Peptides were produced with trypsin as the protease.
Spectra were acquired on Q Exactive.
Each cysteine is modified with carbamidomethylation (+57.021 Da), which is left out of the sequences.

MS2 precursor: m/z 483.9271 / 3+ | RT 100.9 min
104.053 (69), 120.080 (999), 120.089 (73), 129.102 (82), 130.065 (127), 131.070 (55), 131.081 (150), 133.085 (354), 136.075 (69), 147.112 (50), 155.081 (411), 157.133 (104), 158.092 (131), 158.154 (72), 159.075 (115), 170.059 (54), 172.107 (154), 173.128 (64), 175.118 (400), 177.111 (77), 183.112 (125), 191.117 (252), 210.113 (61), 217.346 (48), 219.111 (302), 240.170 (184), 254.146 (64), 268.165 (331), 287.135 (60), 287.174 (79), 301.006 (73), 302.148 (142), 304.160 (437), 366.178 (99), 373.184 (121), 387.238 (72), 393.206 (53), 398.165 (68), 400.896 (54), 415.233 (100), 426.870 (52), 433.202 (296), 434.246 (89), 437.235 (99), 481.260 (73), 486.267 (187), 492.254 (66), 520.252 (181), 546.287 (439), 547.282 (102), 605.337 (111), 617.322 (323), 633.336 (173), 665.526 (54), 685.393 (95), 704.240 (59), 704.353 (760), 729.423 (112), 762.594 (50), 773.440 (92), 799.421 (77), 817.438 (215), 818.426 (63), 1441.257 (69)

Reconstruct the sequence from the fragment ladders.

Precursor record: m/z 483.9271 | charge 3+ | neutral mass 1448.759 Da.

y series, read from the C-terminus, beginning at water plus a proton (19.018):
y1 175.118: +156.100 = R
y2 304.160: +129.042 = E
y3 433.202: +129.042 = E
y4 546.287: +113.085 = L/I
y5 617.322: +71.035 = A
y6 704.353: +87.031 = S
y7 817.438: +113.085 = L/I
Step from the final y ion to the whole peptide (MH+): 632.33 = an open gap

Reading the b ions from the N-terminus, with a proton (1.007) as the start:
b2 219.111: +218.104 = a gap consistent with A + F
b3 366.178: +147.067 = F
b5 520.252: +154.074 = a gap consistent with G + P
b6 633.336: +113.084 = L/I

Putting the steps together: (218.104 Da)F(154.074 Da)LLSALEER. This is not a full sequence. L = Leu or Ile.

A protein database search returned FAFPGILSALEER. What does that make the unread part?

218.104: FA, 218.106 by calculation
154.074: PG, 154.074 by calculation
The peptide's calculated mass is 1448.766 Da.

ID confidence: 0.99
Annotation:
imm F: 120.080
internal SA-CO: 131.081
internal PG: 155.081
y1-NH3: 158.092
internal SA: 159.075
y1: 175.118
a2: 191.117
b2: 219.111
internal PGI: 268.165
y2-NH3: 287.135
internal FPG: 302.148
y2: 304.160
b3: 366.178
internal AFPG: 373.184
internal FPGI: 415.233
y3: 433.202
b5: 520.252
y4: 546.287
a6: 605.337
y5: 617.322
b6: 633.336
y6: 704.353
y7-H2O: 799.421
y7: 817.438